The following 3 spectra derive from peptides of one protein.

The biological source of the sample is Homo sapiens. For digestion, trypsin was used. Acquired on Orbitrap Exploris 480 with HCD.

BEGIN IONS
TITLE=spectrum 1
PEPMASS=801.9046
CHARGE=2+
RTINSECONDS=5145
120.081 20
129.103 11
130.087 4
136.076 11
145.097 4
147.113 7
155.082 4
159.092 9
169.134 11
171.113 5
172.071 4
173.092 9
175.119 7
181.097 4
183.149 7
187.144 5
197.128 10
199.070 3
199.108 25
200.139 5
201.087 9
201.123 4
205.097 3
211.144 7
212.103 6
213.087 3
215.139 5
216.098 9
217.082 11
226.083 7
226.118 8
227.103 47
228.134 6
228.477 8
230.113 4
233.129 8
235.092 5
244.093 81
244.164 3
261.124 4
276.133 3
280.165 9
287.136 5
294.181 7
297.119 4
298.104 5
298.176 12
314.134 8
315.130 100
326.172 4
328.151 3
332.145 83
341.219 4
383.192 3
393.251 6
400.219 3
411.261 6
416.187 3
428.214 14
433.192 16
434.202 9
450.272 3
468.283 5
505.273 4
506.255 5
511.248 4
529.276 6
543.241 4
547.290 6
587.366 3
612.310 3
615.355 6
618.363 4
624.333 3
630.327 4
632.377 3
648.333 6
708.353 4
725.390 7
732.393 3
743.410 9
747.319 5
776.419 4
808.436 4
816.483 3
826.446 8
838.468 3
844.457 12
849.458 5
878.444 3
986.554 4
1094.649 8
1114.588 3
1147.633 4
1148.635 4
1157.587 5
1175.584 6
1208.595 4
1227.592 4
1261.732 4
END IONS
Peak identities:
120.081 → immonium F
169.134 → int PV-CO
171.113 → int LG
173.092 → int EA-CO
181.097 → int TP-H2O
183.149 → int LP-CO
187.144 → int TL-CO
197.128 → int PV
199.108 → int TP
201.087 → int EA
201.123 → int VT
205.097 → int GF
211.144 → int LP
212.103 → int QT-H2O
215.139 → int TL
216.098 → a2+
217.082 → y2-H2O+
226.083 → b2-H2O+
227.103 → int PE
230.113 → int QT
235.092 → y2+
244.093 → b2+
276.133 → int FQ
280.165 → int PVT-H2O
287.136 → a3+
297.119 → b3-H2O+
298.104 → b3-NH3+
298.176 → int PVT
314.134 → y3-H2O+
315.130 → b3+
328.151 → int TPE
332.145 → y3+
400.219 → a4+
411.261 → int LPVT
428.214 → b4+
433.192 → y4+
434.202 → int GFQT
468.283 → int PVTLG
543.241 → y5-H2O+
624.333 → b6+
708.353 → b7-NH3+
838.468 → b8+
1157.587 → y11-H2O+
1175.584 → y11+
Interpretation: NEALPVTLGFQTPES
Certainty: very strong, 99%
Also possible: none close

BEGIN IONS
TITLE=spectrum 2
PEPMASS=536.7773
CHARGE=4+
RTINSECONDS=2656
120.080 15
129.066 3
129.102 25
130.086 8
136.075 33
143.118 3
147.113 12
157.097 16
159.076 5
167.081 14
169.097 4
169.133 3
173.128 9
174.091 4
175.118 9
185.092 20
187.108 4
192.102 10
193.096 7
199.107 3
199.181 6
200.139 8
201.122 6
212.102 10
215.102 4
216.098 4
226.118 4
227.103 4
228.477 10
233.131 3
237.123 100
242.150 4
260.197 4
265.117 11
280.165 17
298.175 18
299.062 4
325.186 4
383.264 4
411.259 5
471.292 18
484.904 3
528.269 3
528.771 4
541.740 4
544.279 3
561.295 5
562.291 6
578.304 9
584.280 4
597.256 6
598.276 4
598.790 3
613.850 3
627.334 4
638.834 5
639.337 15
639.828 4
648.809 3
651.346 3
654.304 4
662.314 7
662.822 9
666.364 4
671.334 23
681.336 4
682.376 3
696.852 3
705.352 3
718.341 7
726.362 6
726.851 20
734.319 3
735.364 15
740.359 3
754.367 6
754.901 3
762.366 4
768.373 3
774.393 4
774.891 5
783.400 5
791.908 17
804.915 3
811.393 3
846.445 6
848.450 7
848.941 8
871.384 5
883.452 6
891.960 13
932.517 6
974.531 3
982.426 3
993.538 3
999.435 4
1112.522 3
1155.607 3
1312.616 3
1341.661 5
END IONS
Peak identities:
129.102 → y1-H2O+
130.086 → y1-NH3+
136.075 → immonium Y
147.113 → y1+
157.097 → int PS-CO
167.081 → int PS-H2O
173.128 → int SL-CO
185.092 → int PS
201.122 → int SL
212.102 → int PN
237.123 → a2+
242.150 → int LQ
260.197 → y2+
265.117 → b2+
280.165 → int PSL-H2O
298.175 → int PSL
325.186 → int PNI
411.259 → int PSLL
471.292 → y4+
528.269 → y13+++
544.279 → b5-H2O+
562.291 → b5+
578.304 → y9++
627.334 → y16+++
662.822 → y11-NH3++
671.334 → y11++
726.362 → y12-H2O++
726.851 → y12-NH3++
735.364 → y12++
783.400 → y13-NH3++
791.908 → y13++
848.450 → y14++
883.452 → y15-NH3++
891.960 → y15++
1155.607 → y9+
1341.661 → y11+
Interpretation: TYPSLLQGEYNNRHPNIK
Certainty: very strong, 99%
Also possible: none close

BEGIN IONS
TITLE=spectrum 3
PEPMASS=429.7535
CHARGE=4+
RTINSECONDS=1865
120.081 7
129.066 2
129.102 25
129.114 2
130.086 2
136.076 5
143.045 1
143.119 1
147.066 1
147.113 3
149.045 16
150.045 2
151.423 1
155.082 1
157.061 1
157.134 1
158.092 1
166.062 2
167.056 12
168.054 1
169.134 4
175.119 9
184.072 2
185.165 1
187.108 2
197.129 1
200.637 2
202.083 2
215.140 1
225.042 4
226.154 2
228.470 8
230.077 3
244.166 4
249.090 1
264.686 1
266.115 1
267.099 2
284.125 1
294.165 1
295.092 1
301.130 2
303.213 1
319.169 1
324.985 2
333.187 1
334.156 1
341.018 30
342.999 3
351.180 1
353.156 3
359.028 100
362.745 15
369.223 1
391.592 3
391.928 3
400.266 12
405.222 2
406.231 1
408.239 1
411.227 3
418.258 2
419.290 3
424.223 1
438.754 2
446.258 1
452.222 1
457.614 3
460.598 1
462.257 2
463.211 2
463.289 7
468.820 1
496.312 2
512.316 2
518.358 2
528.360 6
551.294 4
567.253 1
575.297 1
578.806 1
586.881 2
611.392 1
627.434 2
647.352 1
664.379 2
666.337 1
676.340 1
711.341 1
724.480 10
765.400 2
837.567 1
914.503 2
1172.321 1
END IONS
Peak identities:
129.114 → immonium R
158.092 → y1-NH3+
175.119 → y1+
200.637 → y3++
202.083 → a2+
230.077 → b2+
264.686 → y4++
303.213 → y2+
351.180 → int NHV
353.156 → int TNH
362.745 → y6++
391.592 → y10+++
391.928 → y10+++ 13C
400.266 → y3+
419.290 → y7++
452.222 → int VTNH
463.289 → y12+++
468.820 → y8++
496.312 → y13+++
518.358 → y9++
528.360 → y4+
586.881 → y10++
627.434 → y5+
724.480 → y6+
837.567 → y7+
Interpretation: NDVTNHVVLPVKPKR
Certainty: very strong, 99%
Also possible: none close

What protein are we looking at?
Cytoskeleton-associated protein 2-like (CKAP2L, Q8IYA6).

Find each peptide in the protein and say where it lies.
NDVTNHVVLPVKPKR (58-72), TYPSLLQGEYNNRHPNIK (335-352), NEALPVTLGFQTPES (731-745).

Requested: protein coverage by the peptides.
Coverage = 48/745 residues = 6%.